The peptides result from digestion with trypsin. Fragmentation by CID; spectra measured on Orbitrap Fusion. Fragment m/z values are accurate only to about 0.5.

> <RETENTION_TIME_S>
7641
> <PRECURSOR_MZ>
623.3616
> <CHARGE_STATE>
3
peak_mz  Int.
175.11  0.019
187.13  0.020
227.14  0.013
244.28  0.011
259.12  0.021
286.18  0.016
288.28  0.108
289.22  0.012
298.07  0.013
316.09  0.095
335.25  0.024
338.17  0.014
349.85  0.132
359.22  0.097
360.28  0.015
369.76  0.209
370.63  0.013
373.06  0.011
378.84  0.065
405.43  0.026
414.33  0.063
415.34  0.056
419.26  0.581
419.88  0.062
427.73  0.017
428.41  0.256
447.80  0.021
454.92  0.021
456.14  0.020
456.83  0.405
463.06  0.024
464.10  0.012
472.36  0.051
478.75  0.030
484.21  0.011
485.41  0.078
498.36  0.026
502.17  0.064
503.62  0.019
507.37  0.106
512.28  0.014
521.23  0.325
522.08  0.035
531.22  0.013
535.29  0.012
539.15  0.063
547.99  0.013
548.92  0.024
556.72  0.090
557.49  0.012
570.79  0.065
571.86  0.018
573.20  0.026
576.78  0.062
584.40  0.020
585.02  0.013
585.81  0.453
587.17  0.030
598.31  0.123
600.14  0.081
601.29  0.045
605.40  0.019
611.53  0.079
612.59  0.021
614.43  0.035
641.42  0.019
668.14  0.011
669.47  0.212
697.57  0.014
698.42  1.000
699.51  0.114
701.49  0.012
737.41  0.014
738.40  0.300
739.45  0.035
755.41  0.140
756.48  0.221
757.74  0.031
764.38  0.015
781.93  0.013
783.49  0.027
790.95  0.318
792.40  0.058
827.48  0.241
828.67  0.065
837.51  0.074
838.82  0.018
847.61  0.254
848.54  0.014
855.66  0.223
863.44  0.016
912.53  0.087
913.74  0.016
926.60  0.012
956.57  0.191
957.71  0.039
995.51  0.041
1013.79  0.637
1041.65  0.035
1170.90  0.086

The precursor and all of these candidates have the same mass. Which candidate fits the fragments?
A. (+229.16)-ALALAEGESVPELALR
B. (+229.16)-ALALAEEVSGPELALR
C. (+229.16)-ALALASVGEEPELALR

The answer is (+229.16)-ALALASVGEEPELALR, option C. The number of matched b and y ions is 16 for A, 14 for B and 23 for C.

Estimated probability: 99%
What each peak is:
y2: 288.28
y6^2: 349.85
y3: 359.22
y3 iso1: 360.28
b2: 414.33
b7^2: 428.41
b8-H2O^2: 447.80
b8^2: 456.83
y4: 472.36
y8^2: 478.75
b3: 485.41
y9^2: 507.37
b9^2: 521.23
y10^2: 556.72
y5-NH3: 584.40
b10^2: 585.81
b4: 598.31
y11^2: 600.14
b5: 669.47
y6: 698.42
y6 iso1: 699.51
b6-H2O: 738.40
b6-H2O iso1: 739.45
b13^2: 755.41
b6: 756.48
b14^2: 790.95
y7: 827.48
y7 iso1: 828.67
b7-H2O: 837.51
b15^2: 847.61
b7: 855.66
b8: 912.53
y8: 956.57
y8 iso1: 957.71
y9-H2O: 995.51
b9: 1041.65